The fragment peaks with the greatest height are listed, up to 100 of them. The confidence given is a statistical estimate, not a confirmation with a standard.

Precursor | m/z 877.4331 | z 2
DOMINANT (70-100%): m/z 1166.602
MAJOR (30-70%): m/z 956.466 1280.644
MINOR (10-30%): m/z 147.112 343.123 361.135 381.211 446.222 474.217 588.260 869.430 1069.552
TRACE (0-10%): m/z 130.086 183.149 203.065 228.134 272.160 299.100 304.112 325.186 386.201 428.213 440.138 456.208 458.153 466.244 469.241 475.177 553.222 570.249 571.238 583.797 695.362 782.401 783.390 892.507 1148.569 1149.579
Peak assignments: 147.112 (y1), 381.211 (y3), 695.362 (y6), 782.401 (y7), 869.430 (y8), 956.466 (y9), 1069.552 (y10), 1166.602 (y11), 583.797 (y11++), 1280.644 (y12), 203.065 (b2), 304.112 (b3), 361.135 (b4), 474.217 (b5), 588.260 (b6), 130.086 (y1-NH3), 1149.579 (y11-NH3), 343.123 (b4-H2O), 456.208 (b5-H2O), 570.249 (b6-H2O), 571.238 (b6-NH3), 446.222 (a5), 228.134 (IN internal), 272.160 (TGI internal), 325.186 (INP internal), 386.201 (TGIN internal)
Proposed peptide: SDTGINPISSSNTVSFK
Probability correct: 0.99
Modifications: none
Theoretical neutral mass: 1752.8530 Da
Precursor mass error: -0.8 ppm
Share of listed intensity explained: 90%
Backbone bonds with an ion: 12 of 16
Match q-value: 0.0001
Organism: Saccharomyces cerevisiae
Order not fixed by the main ion series: S1-D2, N12-V14, S15-F16

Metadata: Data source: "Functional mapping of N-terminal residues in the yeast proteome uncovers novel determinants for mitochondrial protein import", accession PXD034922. Organism: Saccharomyces cerevisiae. IgG affinity purification of protein A-tagged NAT subunits with ribosomes; overnight trypsin digestion; nanoLC C18 50 cm column, 98 min gradient; Q Exactive Plus, positive mode, Top20 data-dependent HCD. Conditions of this sample: strain: BY4741; material: cells; genotype: NAT3-protein A tagged; treatment: bait Nat3p (NatB); extract: IgG affinity purification of translating ribosomes (sel-TRAP). The protein sample was treated with trypsin for digestion. The technique used to fragment the peptides was HCD.